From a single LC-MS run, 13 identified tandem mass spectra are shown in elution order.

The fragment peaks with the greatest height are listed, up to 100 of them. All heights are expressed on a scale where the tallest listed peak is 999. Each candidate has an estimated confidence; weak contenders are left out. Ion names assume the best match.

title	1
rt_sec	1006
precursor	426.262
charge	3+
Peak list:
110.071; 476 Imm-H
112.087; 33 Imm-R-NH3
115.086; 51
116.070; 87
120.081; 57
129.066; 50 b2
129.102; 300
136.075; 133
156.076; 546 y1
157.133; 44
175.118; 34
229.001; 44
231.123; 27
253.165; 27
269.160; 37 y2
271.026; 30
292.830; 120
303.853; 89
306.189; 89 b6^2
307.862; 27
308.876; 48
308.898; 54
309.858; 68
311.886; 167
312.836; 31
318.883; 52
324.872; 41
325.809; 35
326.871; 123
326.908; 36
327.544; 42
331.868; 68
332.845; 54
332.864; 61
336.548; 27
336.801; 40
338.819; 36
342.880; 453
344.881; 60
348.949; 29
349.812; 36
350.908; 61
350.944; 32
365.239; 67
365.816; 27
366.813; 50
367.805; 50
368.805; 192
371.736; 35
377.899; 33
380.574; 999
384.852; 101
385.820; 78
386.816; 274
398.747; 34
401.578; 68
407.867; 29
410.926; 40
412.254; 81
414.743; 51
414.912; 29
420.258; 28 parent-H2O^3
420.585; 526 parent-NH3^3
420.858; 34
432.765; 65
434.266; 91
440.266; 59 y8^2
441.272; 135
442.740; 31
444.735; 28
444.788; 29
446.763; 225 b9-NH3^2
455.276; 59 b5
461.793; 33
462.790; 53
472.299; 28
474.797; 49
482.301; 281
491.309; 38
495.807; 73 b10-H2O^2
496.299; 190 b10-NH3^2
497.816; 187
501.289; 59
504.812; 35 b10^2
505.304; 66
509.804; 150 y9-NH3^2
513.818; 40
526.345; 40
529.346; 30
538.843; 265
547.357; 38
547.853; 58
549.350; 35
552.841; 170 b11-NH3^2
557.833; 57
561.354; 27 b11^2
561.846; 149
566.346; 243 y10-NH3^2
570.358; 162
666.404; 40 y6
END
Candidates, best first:
- GAIRGRAARVIH (prob. 99%)

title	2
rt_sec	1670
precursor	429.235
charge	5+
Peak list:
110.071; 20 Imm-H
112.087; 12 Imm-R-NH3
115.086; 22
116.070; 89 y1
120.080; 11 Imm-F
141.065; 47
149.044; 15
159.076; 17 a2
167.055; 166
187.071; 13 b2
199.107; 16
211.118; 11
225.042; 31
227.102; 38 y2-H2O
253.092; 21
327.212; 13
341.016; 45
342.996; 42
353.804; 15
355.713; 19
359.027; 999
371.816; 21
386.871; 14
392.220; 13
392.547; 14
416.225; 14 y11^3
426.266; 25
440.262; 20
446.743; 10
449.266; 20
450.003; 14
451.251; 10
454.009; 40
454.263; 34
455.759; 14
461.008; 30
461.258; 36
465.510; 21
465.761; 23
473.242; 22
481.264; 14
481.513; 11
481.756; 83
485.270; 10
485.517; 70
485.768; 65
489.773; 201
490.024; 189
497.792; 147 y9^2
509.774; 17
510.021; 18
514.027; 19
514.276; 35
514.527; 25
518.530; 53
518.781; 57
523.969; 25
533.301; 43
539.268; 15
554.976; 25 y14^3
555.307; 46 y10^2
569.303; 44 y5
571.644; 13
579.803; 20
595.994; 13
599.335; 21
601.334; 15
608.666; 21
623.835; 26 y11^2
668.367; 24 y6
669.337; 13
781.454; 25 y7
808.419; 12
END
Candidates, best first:
- ADHRFLRHDGRLVARPEP (prob. 99%)

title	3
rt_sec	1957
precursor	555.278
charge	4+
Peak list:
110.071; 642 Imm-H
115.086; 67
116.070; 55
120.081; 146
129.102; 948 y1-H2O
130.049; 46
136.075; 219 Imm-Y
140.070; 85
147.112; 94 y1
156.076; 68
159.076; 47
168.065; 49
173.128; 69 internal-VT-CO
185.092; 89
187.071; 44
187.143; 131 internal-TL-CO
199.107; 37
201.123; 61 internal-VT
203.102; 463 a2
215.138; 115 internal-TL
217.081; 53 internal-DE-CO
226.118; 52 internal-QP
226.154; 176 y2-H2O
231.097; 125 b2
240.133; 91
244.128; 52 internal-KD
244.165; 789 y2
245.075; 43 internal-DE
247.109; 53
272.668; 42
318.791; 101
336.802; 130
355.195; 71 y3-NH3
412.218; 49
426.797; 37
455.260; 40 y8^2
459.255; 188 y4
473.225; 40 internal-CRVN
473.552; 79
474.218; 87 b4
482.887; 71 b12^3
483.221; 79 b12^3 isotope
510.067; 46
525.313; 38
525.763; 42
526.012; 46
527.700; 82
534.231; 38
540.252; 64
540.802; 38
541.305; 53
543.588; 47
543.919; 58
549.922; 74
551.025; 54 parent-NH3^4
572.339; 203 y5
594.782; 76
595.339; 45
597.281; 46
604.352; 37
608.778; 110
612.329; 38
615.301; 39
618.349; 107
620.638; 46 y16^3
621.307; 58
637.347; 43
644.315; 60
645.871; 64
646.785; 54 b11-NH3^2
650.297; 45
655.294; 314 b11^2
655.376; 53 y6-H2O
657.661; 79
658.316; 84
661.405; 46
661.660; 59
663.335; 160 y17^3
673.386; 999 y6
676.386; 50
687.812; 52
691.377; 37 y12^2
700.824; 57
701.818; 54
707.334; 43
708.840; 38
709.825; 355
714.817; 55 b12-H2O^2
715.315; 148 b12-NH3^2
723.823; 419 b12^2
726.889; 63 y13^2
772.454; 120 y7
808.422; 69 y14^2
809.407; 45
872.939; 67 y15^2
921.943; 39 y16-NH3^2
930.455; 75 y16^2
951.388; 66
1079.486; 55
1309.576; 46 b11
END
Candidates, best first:
- TEKDEYACRVNHVTLSQPK (prob. 99%)

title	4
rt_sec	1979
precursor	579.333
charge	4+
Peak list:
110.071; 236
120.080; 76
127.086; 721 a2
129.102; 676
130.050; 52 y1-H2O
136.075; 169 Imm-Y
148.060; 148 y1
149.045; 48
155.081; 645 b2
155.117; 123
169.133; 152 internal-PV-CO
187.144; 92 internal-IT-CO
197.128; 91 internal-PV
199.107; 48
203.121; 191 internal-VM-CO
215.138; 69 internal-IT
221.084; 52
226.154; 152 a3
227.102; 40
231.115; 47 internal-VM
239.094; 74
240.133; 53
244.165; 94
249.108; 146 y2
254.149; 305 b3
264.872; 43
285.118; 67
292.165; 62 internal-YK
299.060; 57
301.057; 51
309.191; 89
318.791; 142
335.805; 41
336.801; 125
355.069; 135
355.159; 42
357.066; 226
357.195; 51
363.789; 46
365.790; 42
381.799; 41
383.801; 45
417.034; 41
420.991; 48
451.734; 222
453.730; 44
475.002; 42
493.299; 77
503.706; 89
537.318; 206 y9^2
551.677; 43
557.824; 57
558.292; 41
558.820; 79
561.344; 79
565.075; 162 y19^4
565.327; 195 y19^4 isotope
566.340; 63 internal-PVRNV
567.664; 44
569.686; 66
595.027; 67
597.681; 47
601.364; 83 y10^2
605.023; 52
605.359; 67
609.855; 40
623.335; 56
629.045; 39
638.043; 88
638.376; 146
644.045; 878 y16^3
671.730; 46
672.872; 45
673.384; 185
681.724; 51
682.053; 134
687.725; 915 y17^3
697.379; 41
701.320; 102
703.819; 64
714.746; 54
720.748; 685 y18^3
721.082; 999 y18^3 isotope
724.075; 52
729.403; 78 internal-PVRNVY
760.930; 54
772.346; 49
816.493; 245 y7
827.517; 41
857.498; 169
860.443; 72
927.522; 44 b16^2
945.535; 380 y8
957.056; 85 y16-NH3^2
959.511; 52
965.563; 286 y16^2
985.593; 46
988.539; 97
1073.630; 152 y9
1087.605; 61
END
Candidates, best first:
- GPVMPVRNVYKKEKARVITE (prob. 99%)

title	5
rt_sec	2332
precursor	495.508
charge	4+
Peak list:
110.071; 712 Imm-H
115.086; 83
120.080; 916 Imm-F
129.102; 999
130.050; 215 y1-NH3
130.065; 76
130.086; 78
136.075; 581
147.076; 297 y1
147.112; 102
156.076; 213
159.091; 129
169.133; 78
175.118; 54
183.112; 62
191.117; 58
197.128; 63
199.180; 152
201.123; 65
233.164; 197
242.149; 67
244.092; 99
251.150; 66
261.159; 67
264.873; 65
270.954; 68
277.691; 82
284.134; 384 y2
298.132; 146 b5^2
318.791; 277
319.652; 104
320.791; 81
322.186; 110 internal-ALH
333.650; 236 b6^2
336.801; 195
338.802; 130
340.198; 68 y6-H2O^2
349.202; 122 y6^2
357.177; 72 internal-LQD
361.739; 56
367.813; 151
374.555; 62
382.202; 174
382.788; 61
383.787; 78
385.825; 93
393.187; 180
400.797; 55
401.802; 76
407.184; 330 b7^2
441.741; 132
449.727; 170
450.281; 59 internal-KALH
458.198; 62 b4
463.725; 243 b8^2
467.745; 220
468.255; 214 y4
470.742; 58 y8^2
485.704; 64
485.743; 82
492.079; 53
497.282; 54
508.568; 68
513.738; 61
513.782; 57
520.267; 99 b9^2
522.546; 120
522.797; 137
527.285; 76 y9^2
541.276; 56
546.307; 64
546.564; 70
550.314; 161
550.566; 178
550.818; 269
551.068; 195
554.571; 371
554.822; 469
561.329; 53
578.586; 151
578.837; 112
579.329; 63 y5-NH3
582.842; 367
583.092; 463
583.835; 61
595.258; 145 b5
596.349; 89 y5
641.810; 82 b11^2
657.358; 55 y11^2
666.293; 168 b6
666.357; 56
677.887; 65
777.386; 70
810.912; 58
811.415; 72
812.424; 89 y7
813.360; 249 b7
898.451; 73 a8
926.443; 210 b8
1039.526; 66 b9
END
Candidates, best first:
- DGERHAFILQDTKALHQ (prob. 99%)

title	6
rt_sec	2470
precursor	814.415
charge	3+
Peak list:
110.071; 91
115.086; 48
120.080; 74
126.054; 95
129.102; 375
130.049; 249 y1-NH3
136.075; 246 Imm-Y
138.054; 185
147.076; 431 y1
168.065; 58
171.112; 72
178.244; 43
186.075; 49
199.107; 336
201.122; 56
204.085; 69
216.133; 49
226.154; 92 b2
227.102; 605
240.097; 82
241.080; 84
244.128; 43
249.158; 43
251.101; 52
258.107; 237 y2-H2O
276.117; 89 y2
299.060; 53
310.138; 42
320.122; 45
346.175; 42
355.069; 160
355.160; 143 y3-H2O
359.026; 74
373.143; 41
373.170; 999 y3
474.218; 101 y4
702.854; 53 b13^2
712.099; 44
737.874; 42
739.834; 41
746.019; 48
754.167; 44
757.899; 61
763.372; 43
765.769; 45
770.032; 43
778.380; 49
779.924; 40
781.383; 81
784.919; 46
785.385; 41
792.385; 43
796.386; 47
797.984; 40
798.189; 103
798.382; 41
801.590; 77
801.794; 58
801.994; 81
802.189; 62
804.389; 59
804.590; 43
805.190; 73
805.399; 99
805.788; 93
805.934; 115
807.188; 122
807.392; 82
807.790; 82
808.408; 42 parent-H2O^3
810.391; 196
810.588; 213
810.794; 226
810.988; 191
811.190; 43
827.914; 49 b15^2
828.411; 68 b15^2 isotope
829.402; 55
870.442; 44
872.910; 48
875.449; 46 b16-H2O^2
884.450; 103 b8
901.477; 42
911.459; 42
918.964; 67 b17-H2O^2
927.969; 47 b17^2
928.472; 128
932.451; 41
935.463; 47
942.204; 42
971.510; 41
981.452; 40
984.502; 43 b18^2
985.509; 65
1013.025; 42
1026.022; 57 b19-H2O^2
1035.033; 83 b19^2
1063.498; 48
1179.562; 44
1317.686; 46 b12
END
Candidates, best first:
- KPSKQSNNKYAASSYLSLTPEQ (prob. 90%)

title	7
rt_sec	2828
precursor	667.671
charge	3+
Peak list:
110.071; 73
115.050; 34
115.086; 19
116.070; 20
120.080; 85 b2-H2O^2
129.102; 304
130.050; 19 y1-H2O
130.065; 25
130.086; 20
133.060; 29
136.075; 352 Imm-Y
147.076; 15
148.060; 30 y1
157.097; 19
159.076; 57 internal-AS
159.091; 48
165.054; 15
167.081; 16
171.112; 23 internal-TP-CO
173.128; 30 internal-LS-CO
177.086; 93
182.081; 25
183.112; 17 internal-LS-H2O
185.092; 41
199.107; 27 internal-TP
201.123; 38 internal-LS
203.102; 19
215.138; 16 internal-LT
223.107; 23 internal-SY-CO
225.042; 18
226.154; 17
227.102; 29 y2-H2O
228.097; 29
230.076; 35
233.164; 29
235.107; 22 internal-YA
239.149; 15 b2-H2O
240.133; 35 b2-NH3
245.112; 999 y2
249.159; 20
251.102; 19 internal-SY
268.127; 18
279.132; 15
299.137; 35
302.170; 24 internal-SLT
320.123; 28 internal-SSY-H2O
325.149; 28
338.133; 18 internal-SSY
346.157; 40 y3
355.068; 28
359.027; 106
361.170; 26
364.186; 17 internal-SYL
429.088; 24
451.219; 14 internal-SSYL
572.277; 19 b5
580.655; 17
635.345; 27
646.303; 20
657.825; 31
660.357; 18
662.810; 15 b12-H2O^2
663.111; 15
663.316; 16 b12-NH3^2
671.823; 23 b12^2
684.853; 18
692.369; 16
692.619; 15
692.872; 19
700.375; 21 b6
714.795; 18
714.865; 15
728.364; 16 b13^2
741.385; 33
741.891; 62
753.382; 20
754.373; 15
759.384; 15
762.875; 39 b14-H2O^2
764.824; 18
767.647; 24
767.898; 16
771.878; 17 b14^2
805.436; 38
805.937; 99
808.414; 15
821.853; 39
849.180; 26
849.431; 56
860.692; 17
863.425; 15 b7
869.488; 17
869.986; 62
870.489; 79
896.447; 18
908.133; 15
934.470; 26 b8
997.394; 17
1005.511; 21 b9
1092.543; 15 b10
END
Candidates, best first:
- KQSNNKYAASSYLSLTPE (prob. 99%)

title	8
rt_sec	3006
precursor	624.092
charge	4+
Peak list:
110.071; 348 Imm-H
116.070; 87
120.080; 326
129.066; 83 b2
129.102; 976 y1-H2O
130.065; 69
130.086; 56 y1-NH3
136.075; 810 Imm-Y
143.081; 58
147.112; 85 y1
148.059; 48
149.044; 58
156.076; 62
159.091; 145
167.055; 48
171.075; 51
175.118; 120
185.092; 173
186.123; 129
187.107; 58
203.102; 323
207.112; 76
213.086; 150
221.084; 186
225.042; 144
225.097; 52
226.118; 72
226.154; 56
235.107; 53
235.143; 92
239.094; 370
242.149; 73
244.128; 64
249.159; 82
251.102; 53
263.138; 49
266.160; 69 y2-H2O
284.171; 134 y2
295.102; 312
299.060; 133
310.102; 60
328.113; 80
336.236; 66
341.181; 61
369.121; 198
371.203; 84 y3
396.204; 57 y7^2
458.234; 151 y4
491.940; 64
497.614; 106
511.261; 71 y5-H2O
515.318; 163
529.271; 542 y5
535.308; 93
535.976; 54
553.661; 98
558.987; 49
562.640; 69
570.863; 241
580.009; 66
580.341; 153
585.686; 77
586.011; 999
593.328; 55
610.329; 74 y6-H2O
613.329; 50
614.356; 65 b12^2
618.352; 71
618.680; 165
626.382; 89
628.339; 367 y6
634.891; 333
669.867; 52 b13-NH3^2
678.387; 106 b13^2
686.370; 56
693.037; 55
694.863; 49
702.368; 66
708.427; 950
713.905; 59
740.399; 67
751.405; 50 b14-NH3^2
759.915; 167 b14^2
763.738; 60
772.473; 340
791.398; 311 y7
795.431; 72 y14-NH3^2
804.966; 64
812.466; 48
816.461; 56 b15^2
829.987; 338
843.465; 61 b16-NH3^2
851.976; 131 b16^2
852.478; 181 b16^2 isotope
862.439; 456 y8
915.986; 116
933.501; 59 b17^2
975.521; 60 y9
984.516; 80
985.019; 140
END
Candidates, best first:
- GAGKTENTKKVIQYLAYVASSHK (prob. 99%)

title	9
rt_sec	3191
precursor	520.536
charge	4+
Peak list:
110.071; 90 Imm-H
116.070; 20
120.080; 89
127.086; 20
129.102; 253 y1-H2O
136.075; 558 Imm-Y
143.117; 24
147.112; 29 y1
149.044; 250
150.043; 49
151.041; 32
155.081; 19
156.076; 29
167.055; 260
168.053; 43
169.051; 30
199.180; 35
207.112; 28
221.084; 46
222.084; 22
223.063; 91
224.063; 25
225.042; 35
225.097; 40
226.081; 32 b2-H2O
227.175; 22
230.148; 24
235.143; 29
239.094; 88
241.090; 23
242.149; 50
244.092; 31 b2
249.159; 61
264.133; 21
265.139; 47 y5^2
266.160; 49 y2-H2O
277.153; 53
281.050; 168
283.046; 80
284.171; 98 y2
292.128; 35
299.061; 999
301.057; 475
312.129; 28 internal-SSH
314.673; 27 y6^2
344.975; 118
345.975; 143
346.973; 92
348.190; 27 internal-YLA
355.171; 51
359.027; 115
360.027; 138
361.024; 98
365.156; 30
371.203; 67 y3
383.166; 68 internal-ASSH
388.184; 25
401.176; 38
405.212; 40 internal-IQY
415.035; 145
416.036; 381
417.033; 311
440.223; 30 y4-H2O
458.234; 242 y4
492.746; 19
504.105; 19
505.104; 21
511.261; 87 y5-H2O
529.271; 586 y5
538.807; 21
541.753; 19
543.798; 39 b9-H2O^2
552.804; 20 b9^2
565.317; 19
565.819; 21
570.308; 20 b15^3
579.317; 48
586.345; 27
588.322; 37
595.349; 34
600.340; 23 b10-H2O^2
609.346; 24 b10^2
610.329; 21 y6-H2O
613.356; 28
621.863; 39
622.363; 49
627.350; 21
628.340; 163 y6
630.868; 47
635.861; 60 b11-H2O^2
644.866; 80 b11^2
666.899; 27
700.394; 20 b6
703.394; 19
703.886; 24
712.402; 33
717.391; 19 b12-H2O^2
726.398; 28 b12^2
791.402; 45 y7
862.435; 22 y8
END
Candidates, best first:
- ENTKKVIQYLAYVASSHK (prob. 99%)

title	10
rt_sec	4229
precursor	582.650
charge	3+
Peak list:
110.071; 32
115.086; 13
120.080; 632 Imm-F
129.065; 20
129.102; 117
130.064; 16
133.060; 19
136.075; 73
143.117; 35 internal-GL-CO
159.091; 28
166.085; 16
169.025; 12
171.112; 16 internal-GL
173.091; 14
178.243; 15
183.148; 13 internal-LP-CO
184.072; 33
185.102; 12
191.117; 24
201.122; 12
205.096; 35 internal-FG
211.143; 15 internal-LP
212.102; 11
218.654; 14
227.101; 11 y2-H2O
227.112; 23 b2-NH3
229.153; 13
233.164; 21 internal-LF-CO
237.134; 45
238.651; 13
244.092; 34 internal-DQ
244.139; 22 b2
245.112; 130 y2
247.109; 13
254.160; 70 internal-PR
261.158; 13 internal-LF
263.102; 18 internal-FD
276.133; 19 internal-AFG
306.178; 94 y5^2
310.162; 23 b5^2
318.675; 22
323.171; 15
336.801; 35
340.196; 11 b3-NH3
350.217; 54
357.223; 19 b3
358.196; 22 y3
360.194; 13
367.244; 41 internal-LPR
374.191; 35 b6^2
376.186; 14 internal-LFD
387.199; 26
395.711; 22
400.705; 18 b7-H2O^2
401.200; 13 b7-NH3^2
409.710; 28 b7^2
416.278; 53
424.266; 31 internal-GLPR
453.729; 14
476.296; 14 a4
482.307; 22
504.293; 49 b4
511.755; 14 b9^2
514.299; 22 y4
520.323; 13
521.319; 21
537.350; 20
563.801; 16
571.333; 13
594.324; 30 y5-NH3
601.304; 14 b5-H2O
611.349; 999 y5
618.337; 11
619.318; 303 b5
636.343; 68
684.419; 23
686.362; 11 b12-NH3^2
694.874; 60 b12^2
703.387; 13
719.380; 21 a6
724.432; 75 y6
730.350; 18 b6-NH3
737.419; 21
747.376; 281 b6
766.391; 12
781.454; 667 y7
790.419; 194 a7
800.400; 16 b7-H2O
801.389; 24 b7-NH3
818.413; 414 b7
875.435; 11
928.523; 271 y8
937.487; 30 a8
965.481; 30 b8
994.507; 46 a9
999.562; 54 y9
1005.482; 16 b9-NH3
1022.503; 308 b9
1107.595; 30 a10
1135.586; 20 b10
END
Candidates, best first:
- SRLFDQAFGLPRLPE (prob. 99%)

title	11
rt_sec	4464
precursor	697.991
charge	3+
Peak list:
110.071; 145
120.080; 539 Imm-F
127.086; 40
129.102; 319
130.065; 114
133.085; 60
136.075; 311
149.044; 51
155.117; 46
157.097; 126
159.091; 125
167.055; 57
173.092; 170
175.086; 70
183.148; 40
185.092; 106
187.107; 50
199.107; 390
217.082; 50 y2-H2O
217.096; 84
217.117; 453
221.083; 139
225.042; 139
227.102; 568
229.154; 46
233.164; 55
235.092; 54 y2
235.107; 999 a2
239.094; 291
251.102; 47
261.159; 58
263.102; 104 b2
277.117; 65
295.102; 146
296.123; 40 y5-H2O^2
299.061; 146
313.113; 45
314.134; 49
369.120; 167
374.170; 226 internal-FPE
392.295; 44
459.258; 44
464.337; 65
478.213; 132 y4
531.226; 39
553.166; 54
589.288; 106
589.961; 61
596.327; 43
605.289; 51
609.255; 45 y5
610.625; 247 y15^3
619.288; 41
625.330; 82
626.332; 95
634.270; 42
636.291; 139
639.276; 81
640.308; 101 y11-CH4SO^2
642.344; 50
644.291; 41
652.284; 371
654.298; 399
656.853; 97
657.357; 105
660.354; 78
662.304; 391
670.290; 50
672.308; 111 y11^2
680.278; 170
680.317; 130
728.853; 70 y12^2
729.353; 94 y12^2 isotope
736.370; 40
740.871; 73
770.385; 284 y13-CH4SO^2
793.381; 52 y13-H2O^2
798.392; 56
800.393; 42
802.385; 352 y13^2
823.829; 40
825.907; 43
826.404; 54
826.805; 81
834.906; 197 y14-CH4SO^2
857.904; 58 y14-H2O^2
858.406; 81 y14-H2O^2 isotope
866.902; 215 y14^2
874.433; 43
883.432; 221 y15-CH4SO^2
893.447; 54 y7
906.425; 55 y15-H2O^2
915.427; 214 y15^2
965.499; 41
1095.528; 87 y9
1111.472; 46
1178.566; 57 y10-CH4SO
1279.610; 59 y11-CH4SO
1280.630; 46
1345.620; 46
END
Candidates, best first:
- DFPEFLTM[+15.9949]MARKMKDTD (prob. 95%)

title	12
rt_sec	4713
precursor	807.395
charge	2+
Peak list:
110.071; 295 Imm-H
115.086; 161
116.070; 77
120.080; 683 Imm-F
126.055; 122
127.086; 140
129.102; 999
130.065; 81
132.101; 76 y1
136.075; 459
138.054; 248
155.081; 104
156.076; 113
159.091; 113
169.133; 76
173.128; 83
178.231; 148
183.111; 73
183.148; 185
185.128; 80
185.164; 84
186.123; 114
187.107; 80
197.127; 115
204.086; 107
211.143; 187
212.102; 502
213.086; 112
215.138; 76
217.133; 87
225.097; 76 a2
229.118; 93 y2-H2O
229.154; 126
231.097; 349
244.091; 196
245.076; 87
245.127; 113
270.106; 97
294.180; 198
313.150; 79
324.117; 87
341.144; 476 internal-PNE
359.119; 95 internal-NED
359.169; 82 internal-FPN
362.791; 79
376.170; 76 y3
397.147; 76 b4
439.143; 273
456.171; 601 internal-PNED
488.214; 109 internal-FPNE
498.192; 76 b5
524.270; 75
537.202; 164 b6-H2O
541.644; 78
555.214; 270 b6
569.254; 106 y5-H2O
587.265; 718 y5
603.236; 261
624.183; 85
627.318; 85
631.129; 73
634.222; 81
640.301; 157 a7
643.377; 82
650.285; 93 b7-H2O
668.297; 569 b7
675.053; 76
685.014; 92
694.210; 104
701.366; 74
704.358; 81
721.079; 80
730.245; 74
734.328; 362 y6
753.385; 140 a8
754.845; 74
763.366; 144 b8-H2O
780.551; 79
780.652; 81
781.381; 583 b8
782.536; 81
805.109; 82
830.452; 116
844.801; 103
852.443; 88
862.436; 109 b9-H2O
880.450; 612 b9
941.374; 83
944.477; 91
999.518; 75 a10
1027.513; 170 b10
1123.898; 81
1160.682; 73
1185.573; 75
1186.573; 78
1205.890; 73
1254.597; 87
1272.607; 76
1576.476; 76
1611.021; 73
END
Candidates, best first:
- DHGSTGILVFPNEDL (prob. 99%)

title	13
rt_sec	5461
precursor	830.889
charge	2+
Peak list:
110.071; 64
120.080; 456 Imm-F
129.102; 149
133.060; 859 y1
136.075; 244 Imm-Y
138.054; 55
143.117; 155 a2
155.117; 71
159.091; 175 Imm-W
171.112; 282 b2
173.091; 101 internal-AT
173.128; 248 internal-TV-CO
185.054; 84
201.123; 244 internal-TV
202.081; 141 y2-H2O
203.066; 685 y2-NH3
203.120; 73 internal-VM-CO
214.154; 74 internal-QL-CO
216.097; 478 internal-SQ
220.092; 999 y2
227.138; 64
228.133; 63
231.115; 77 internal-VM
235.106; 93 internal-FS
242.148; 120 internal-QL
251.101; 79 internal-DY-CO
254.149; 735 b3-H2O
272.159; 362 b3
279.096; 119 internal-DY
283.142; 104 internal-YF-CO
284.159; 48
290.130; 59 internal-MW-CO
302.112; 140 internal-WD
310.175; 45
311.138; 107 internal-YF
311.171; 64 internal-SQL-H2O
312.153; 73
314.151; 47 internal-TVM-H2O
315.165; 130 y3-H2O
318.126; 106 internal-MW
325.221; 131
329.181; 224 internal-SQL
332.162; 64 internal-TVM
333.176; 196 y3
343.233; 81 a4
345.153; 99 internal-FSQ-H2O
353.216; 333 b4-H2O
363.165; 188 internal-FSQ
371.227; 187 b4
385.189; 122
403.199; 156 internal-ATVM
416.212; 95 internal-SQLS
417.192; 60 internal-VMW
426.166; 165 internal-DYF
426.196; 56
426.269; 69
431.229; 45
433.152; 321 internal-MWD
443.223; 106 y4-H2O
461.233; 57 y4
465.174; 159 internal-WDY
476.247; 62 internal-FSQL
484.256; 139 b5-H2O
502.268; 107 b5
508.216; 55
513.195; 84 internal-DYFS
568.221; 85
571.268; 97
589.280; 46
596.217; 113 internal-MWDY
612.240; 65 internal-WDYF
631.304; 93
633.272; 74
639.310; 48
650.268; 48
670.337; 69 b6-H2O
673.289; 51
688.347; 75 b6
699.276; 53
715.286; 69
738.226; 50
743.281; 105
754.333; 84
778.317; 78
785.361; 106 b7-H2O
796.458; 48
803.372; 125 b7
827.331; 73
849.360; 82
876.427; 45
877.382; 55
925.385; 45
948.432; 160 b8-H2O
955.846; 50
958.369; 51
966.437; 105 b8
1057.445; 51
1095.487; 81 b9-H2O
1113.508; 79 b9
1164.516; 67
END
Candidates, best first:
- VATVMWDYFSQLSN (prob. 99%)

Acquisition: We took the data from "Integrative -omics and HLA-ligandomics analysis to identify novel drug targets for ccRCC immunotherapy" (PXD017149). Sampled organism(s): Homo sapiens. Recorded for this sample: material: tumor tissue; clinical group: clear cell renal cell carcinoma; extract: HLA class II peptides (Tü39 and L243 immunoprecipitation). Keep in mind that nobody digested this sample with a protease before measuring it. Fragmentation by HCD; spectra measured on LTQ Orbitrap.